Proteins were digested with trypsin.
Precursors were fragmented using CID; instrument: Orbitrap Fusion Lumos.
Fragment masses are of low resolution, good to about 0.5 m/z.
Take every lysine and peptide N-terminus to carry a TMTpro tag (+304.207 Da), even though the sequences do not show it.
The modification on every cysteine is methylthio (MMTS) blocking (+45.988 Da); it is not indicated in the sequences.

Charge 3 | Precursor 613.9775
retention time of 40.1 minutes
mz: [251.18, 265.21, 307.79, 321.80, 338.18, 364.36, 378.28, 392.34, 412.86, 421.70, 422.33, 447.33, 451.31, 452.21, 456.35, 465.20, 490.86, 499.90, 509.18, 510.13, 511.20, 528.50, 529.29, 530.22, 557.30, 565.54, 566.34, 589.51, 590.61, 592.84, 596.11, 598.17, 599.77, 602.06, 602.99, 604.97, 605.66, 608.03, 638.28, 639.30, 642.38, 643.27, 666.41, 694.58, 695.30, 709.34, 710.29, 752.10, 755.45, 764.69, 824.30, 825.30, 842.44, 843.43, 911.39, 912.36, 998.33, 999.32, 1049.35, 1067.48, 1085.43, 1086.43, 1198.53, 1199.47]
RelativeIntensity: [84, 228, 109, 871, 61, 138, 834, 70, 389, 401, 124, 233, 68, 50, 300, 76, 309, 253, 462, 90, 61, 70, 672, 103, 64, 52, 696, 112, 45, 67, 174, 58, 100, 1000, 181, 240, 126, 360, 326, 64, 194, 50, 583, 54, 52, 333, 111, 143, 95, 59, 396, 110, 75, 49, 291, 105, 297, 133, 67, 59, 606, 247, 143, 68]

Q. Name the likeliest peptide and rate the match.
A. SHLLSSSDAEGNYR 0.99

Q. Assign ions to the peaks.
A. 602.06 b9²⁺ | 321.80 b3²⁺ | 378.28 b4²⁺ | 566.34 b8²⁺ | 529.29 b2 | 1085.43 y10 | 666.41 b10²⁺ | 509.18 y4 | 421.70 b5²⁺ | 824.30 y7 | 412.86 y7²⁺ | 608.03 p-H2O³⁺ | 709.34 y6 | 638.28 y5 | 456.35 y8²⁺ | 998.33 y9 | 911.39 y8 | 499.90 y9²⁺ or b7-H2O²⁺ | 1086.43 y10 iso1 | 447.33 y8-H2O²⁺ | 265.21 b2²⁺ | 642.38 b3 | 1198.53 y11 | 752.10 b12²⁺ | 999.32 y9 iso1 | 710.29 y6 iso1 | 825.30 y7 iso1 | 912.36 y8 iso1 | 530.22 b2 iso1 | 599.77 y11²⁺ | 755.45 b4 | 510.13 y4 iso1 | 465.20 b6²⁺ | 842.44 b5 | 392.34 b1 | 1199.47 y11 iso1 | 592.84 b9-H2O²⁺ | 557.30 b8-H2O²⁺ | 639.30 y5 iso1 | 338.18 y2 | 1067.48 y10-H2O | 695.30 b11²⁺ | 643.27 b3 iso1 | 843.43 b5 iso1

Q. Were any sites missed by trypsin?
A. Zero missed sites.

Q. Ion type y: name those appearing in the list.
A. y2, y4, y5, y6, y7, y8, y9, y10 and y11.

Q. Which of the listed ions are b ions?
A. b1, b2, b3, b4, b5, b6, b8, b9, b10, b11 and b12.

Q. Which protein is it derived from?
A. Nucleosome-remodeling factor subunit BPTF (BPTF, Q12830), residues 1611 to 1624.